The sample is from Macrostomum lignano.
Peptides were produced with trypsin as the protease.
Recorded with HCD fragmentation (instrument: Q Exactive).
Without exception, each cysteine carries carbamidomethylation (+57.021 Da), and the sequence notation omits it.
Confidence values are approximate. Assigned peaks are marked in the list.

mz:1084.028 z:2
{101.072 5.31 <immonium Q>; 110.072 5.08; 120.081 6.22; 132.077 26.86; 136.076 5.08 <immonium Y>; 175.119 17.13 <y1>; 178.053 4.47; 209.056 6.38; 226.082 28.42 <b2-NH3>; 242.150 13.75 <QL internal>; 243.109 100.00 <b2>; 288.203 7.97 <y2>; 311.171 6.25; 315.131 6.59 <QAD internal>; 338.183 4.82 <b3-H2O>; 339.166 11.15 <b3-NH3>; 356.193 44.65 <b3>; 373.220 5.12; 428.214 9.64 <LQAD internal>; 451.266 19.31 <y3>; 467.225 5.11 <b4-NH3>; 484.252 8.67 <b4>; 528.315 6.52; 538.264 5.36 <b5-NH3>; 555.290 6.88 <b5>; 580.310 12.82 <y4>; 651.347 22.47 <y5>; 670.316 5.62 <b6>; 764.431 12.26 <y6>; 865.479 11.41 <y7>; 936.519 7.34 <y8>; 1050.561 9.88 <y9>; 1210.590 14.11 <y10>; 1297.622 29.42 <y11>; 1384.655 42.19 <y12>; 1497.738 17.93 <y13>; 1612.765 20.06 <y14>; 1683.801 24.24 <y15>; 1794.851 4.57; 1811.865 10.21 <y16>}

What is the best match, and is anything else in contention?
NQLQADLSSCNATLAEYLR [99%]

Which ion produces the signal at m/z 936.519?
What appears at m/z 936.519 is y8, namely the last 8 residues (ATLAEYLR), charge 1+.

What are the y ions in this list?
y1, y2, y3, y4, y5, y6, y7, y8, y9, y10, y11, y12, y13, y14, y15 and y16.

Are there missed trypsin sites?
No, none.